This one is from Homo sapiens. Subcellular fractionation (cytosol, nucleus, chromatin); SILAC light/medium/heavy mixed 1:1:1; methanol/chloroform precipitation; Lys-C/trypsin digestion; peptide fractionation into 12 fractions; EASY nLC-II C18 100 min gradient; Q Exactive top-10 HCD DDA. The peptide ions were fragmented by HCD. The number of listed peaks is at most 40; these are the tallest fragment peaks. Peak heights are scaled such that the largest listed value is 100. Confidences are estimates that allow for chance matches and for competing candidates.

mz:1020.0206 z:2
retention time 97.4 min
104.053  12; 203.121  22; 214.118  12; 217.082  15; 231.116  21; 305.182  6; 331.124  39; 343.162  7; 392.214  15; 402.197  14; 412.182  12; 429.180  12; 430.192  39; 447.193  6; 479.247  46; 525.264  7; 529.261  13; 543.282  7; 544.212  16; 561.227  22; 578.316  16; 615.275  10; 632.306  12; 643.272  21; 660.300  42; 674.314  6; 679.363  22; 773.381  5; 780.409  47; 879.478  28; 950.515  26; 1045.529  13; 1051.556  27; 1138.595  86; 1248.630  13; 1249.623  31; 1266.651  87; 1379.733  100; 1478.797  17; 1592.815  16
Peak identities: 305.182 (y3 +GTK); 392.214 (y4 +S); 479.247 (y5 +S); 578.316 (y6 +V); 679.363 (y7 +T); 780.409 (y8 +T); 879.478 (y9 +V); 950.515 (y10 +A); 1051.556 (y11 +T); 1138.595 (y12 +S); 1266.651 (y13 +Q); 1379.733 (y14 +I); 1478.797 (y15 +V); 231.116 (b2 +MV); 447.193 (b4 +SE); 561.227 (b5 +N); 660.300 (b6 +V); 773.381 (b7 +I); 1248.630 (y13-H2O); 1249.623 (y13-NH3); 429.180 (b4-H2O); 544.212 (b5-NH3); 643.272 (b6-NH3); 203.121 (a2); 632.306 (a6); 214.118 (internal NV); 217.082 (internal SE); 331.124 (internal SEN); 343.162 (internal ENV); 430.192 (internal VSEN); 104.053 (immonium M)
Potential peptides:
- MVSENVIQSTAVTTVSSGTK: secure
Modifications: none
Formula: C84H147N23O33S
Theoretical neutral mass: 2038.0252 Da
Mass error: +0.7 ppm
Matched intensity: 90%
Cleavages seen: 15 of 19
Organism: Homo sapiens
Precursor neutral mass: 2038.027 Da